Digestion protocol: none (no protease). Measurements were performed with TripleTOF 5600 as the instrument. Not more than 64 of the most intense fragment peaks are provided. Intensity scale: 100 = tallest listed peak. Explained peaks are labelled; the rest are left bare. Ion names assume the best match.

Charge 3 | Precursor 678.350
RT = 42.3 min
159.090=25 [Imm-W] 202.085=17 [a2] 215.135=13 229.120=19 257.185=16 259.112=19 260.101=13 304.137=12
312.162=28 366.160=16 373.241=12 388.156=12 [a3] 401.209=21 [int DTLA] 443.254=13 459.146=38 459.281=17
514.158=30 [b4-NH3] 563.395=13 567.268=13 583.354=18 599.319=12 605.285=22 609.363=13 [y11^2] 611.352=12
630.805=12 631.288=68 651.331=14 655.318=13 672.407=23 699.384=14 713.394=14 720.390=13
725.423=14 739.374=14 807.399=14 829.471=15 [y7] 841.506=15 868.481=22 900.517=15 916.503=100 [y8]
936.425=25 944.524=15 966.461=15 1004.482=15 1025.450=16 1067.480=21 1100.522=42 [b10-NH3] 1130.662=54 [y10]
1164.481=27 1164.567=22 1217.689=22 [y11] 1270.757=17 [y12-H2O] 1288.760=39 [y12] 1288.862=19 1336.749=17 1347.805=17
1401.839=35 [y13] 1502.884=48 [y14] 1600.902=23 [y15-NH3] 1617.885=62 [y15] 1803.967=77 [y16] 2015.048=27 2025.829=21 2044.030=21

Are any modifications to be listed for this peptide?
The answer is no.

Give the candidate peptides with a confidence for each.
DNWDTLASTLSKVREQLG
Confidence in the match: firm

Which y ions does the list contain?
y7, y8, y10, y11, y12, y13, y14, y15 and y16.